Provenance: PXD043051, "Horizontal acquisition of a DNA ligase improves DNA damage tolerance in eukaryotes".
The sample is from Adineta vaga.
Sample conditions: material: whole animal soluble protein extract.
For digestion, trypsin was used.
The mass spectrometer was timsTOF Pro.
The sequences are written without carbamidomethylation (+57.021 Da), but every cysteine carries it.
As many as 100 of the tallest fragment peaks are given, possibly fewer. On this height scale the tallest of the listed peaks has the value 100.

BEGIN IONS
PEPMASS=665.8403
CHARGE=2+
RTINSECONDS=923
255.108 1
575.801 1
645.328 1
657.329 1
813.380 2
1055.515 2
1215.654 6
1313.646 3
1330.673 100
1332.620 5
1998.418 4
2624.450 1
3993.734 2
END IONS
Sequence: DRIEGNQLETR (90%)
Modified residues: none
Bond coverage: 3 of 10
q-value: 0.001
Observed mass: 1329.666 Da
Residues the ladder does not order: R2-Q7, L8-E9, T10-R11
Fragment annotation: y10 (1215.65), b7 (813.38), b9 (1055.52), b2-NH3 (255.11), precursor-NH3++ (657.33), precursor (1330.67)